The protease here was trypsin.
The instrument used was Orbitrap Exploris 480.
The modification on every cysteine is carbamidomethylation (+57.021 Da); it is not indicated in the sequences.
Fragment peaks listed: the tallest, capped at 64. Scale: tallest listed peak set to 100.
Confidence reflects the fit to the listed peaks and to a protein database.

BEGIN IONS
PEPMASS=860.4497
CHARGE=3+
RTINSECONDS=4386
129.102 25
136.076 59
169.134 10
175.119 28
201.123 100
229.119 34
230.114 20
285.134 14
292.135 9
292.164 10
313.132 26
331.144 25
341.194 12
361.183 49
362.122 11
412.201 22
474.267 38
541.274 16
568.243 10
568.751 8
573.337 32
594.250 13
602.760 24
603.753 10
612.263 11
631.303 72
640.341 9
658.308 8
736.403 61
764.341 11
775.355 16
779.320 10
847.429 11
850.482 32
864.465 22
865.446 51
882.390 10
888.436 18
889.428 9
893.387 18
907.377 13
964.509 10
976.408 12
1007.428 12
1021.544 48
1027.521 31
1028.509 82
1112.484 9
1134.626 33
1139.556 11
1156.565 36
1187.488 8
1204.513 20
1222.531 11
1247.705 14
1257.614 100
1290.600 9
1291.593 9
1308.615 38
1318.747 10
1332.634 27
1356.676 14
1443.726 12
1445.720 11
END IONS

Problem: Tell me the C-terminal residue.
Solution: Lysine, K.

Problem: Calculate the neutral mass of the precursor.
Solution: Computed: 2578.327 Da. Method: (m/z − 1.00728) × 3.

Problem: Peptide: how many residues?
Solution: 25 residues.

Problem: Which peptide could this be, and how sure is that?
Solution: HFATFGNLSTNAAILGNPLVAEHGK - 99%

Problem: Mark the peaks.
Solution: y3 341.19; y5 541.27; y6 640.34; y8 850.48; y10 1021.54; y11 1134.63; y12 1247.71; y13 1318.75; b2 285.13; b7 775.36; b8 888.44; b12 2+ 631.30; b13 1332.63; b14 1445.72; b17 2+ 865.45; y1-H2O 129.10; y7-NH3 736.40; b13-NH3 2+ 658.31

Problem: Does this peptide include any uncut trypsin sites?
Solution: None present.

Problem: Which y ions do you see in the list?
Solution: y3, y5, y6, y8, y10, y11, y12 and y13.